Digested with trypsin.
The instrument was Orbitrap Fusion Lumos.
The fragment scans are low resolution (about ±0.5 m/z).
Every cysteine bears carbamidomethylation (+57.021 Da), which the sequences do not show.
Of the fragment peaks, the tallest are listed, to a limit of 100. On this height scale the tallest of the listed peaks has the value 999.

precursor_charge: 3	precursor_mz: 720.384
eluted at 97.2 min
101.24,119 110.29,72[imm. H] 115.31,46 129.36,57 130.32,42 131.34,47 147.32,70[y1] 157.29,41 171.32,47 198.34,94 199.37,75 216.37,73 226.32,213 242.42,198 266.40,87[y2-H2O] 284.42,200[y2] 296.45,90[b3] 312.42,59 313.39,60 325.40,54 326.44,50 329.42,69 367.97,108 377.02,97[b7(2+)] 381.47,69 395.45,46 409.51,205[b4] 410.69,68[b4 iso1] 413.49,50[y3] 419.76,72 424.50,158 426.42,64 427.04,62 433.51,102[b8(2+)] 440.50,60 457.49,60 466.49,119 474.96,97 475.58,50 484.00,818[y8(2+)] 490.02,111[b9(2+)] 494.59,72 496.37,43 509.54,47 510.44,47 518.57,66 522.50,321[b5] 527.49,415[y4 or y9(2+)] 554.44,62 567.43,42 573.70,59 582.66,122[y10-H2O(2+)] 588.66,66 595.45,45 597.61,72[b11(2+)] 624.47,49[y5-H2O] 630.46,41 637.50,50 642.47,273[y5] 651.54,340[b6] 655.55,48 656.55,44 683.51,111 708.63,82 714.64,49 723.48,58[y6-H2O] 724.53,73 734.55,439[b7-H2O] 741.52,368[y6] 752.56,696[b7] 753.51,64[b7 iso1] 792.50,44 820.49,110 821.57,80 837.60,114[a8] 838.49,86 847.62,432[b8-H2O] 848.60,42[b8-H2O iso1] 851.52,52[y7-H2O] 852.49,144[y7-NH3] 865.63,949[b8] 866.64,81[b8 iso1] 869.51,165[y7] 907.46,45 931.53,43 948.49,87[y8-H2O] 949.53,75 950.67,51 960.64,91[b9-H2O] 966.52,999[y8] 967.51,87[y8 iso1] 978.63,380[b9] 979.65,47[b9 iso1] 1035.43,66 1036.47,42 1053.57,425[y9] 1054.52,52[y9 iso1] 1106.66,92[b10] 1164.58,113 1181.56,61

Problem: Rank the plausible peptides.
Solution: PPTLIETILQSPQVDNEHK
Probability: 99%

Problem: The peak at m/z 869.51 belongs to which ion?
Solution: m/z 869.51 is y7: the last 7 residues (QVDNEHK), charge 1+.